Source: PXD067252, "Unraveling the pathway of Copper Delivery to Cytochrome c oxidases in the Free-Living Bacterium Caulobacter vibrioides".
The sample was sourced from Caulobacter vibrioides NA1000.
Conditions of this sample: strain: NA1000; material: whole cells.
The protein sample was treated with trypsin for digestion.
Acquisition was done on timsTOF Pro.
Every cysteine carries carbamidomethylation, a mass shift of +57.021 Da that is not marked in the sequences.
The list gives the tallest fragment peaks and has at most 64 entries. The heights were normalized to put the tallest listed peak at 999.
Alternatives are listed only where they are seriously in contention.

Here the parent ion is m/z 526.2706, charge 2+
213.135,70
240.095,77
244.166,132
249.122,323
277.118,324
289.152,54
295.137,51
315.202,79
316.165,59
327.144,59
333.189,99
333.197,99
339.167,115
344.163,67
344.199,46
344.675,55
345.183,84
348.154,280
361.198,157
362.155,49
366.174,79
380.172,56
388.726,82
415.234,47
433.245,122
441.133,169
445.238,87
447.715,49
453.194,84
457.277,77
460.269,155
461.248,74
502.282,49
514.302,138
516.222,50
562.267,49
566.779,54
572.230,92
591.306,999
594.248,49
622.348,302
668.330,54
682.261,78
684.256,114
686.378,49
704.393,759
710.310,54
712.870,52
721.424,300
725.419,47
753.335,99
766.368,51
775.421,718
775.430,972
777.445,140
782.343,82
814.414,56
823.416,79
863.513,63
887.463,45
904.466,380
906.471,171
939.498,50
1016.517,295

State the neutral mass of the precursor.
It comes to 1050.527 Da, via (m/z − 1.00728) × 2.

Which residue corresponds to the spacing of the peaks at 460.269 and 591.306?
With a residue mass of 131.040, methionine (M) matches the gap of 131.037.

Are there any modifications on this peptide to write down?
No reportable modification.

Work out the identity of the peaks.
249.122 a2, 277.118 b2, 344.199 int(IMV), 348.154 b3, 361.198 y2, 460.269 y3, 591.306 y4, 704.393 y5, 775.430 y6, 904.466 y7

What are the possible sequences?
FEAIMVWR
Posterior probability: 0.99

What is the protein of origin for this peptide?
RNA polymerase sigma factor RpoD (rpoD, P52324), residues 158 to 165.

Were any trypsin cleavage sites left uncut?
No missed sites.

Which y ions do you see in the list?
y2, y3, y4, y5, y6 and y7.